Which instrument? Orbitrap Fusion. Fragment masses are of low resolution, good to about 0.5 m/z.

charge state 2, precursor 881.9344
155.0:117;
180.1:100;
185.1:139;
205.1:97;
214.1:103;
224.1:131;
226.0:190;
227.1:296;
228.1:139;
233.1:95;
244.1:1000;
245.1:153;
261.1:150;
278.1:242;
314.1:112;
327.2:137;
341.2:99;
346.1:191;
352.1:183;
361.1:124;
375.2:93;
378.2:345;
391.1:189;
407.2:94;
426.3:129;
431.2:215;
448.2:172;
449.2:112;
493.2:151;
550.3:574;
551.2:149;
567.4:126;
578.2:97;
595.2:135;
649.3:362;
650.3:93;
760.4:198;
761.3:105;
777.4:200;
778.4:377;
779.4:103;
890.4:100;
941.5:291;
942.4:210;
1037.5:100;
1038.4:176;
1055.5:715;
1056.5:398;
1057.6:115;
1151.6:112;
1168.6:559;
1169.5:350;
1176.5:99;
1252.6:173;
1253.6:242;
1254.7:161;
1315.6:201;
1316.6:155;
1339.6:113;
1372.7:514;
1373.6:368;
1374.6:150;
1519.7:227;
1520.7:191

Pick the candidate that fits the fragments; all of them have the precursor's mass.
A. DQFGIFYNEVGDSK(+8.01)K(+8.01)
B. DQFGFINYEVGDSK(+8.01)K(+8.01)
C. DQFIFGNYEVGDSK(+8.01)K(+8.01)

Candidate B.

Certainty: 0.99
Labelled peaks:
155.0	y1
226.0	b2-H2O
227.1	b2-NH3
244.1	b2
361.1	y3-NH3
378.2	y3
391.1	b3
431.2	b4-NH3
448.2	b4
493.2	y4
550.3	y5
551.2	y5+i
578.2	b5-NH3
595.2	b5
649.3	y6
650.3	y6+i
760.4	y7-H2O or y13(2+)
778.4	y7
779.4	y7+i
941.5	y8
942.4	y8+i
1037.5	y9-H2O
1038.4	y9-NH3
1055.5	y9
1056.5	y9+i
1151.6	y10-NH3
1168.6	y10
1169.5	y10+i
1252.6	b11-H2O
1253.6	b11-NH3
1254.7	b11-NH3+i
1315.6	y11
1316.6	y11+i
1372.7	y12
1373.6	y12+i
1519.7	y13
1520.7	y13+i